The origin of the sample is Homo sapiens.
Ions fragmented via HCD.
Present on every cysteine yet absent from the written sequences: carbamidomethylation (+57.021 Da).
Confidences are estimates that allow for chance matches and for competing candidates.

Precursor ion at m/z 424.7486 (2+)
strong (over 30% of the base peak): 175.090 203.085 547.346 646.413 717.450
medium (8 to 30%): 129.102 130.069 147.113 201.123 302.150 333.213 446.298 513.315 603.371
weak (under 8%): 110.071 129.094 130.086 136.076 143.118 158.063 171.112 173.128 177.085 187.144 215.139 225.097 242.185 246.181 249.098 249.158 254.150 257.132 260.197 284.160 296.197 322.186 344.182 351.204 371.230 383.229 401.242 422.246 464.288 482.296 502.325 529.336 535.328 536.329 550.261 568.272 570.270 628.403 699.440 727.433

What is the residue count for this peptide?
Residues: 8.

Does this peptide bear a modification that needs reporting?
No, none to report.

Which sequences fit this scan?
MAVTISVK, probability 99%

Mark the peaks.
129.102  y1-H2O+
130.086  y1-NH3+
143.118  internal AV-CO
147.113  y1+
171.112  internal AV
173.128  internal VT-CO
175.090  a2+
201.123  internal VT
203.085  b2+
215.139  y4-NH3++
246.181  y2+
302.150  b3+
333.213  y3+
401.242  internal VTIS
446.298  y4+
529.336  y5-H2O+
547.346  y5+
628.403  y6-H2O+
646.413  y6+
699.440  y7-H2O+
717.450  y7+

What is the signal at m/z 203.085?
The peak at m/z 203.085 comes from b2+, that is, the first 2 residues (MA), charge 1+.